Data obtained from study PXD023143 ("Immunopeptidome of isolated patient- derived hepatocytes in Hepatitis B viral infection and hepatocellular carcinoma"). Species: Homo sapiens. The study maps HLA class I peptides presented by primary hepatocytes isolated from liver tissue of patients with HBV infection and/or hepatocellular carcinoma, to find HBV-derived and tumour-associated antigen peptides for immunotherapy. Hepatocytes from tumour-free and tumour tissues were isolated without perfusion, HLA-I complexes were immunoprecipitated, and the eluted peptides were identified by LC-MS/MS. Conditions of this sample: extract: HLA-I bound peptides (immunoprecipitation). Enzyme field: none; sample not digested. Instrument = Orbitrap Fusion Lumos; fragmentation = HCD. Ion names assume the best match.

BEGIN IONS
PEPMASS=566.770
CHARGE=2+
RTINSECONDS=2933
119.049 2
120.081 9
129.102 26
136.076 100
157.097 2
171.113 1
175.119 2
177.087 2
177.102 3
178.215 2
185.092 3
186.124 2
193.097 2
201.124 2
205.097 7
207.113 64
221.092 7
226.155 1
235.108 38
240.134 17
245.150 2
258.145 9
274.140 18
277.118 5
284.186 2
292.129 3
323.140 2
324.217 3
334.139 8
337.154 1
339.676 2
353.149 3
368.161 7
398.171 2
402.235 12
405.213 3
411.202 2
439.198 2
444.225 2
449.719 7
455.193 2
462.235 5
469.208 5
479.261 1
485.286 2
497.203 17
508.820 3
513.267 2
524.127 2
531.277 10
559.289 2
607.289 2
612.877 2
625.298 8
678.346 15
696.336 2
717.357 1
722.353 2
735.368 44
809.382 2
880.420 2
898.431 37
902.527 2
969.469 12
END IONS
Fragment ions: 177.09 y2, 274.14 y3, 402.24 y4, 531.28 y5, 678.35 y6, 339.68 y6^2+, 735.37 y7, 898.43 y8, 449.72 y8^2+, 969.47 y9, 235.11 b2, 398.17 b3, 455.19 b4, 513.27 y5-H2O, 717.36 y7-H2O, 880.42 y8-H2O, 207.11 a2, 157.10 internal-PS-CO, 177.10 internal-GF-CO, 185.09 internal-PS, 193.10 internal-YG-CO, 205.10 internal-GF, 221.09 internal-YG, 226.16 internal-KP, 240.13 internal-EK-H2O, 258.15 internal-EK, 277.12 internal-FE, 292.13 internal-AYG, 334.14 internal-GFE, 368.16 internal-YGF, 405.21 internal-FEK, 439.20 internal-AYGF, 462.24 internal-GFEK, 497.20 internal-YGFE, 120.08 imm(F), 136.08 imm(Y)
Plausible peptides:
* YAYGFEKPSA (confidence 99%)
Formula: C54H73N11O16
Calculated mass: 1131.5237 Da
Intensity explained: 85%
Bonds covered: 8 of 9
Precursor neutral mass: 1131.525 Da
Order taken from the database: S9-A10